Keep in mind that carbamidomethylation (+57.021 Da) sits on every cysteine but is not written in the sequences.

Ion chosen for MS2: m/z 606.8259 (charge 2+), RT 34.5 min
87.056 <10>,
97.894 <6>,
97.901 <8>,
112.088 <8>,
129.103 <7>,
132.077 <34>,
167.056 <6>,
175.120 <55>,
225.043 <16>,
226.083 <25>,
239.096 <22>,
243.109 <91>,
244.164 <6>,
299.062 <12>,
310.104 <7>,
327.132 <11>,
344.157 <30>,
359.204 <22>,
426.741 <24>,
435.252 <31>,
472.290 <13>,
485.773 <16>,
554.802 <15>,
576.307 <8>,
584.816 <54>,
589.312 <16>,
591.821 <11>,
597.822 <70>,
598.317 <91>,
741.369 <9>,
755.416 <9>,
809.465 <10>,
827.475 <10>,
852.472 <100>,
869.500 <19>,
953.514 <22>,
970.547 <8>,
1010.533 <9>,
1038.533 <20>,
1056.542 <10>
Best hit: NQTPGSRLPSR
How sure: 99%
PTMs: none
Molecular formula: C49H85N19O17
Calculated monoisotopic mass: 1211.6371 Da
Precursor error: +0.1 ppm
Cleavages seen: 5 of 10
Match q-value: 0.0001
Precursor neutral mass: 1211.637 Da
Peak assignments: 175.120 (y1), 359.204 (y3), 472.290 (y4), 869.500 (y8), 435.252 (y8++), 970.547 (y9), 485.773 (y9++), 243.109 (b2), 344.157 (b3), 741.369 (b7), 1038.533 (b10), 755.416 (y7-NH3), 852.472 (y8-NH3), 426.741 (y8-NH3++), 953.514 (y9-NH3), 226.083 (b2-NH3), 327.132 (b3-NH3), 87.056 (a1), 597.822 (precursor-H2O++), 598.317 (precursor-NH3++), 112.088 (immonium R-NH3)

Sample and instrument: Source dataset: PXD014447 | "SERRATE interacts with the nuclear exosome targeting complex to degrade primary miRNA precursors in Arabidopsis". The sample under study is from Arabidopsis thaliana. Digest: trypsin. The instrument used was Q Exactive.